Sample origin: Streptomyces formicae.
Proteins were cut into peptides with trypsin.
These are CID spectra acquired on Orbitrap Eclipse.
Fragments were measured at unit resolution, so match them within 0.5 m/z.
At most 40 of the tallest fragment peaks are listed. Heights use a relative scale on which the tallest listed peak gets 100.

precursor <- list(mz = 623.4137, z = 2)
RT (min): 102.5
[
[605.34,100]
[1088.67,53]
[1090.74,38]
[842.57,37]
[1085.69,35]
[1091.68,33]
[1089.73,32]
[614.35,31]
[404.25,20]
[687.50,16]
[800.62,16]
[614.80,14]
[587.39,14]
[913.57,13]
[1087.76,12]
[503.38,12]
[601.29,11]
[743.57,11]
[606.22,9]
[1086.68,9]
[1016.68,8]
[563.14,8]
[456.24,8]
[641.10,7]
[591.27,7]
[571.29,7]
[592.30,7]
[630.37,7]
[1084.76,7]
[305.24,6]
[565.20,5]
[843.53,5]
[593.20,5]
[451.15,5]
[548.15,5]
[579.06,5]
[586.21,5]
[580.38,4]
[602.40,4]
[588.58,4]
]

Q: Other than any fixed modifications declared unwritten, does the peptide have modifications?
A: Yes. Modification list: a TMTpro tag on the N-terminus.

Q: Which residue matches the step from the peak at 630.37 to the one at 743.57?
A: It works out to 113.20, which fits leucine or isoleucine (L/I) (residue mass 113.08).

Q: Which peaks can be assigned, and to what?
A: 842.57 (y(8)), 614.35 (parent-H2O++), 404.25 (b(1)), 687.50 (b(4)), 800.62 (b(5)), 913.57 (b(6)), 503.38 (b(2)), 743.57 (y(7)), 630.37 (y(6)), 843.53 (y(8) M+1)

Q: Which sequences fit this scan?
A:
  [TMTpro]-VVLALLTGR, 0.99

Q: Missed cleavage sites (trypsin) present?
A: No missed sites.